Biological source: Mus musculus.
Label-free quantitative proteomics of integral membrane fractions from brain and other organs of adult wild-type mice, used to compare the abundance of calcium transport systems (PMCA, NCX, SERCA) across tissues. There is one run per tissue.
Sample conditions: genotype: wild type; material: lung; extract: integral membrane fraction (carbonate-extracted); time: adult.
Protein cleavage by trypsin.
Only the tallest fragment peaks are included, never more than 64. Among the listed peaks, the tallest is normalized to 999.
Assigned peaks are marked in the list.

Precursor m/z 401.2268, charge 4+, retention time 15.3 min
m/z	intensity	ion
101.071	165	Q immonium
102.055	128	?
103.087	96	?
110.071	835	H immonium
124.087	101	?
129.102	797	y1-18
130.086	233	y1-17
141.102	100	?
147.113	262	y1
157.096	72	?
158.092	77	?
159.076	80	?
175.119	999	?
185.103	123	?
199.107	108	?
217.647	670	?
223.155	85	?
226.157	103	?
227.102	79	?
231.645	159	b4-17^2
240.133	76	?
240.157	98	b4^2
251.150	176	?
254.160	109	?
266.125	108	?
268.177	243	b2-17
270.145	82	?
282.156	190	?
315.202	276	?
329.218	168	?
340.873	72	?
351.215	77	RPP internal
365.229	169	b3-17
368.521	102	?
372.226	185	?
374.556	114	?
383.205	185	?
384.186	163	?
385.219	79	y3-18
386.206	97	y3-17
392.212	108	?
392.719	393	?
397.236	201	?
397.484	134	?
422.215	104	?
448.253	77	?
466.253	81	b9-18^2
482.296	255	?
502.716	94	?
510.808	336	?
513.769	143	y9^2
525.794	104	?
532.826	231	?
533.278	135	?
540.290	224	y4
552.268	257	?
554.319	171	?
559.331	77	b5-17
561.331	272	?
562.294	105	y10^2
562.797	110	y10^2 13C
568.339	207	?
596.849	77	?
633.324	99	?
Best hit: KRPPPSGTQIHQQK (0.90)
PTMs: none
Formula: C69H116N24O20
Calculated monoisotopic mass: 1600.8798 Da
Mass error: -1.0 ppm
Matched intensity: 33%
Bond coverage: 4 of 13
Observed mass: 1600.878 Da
Order not shown by the fragments: K1-P4, S6-I10, H11-Q13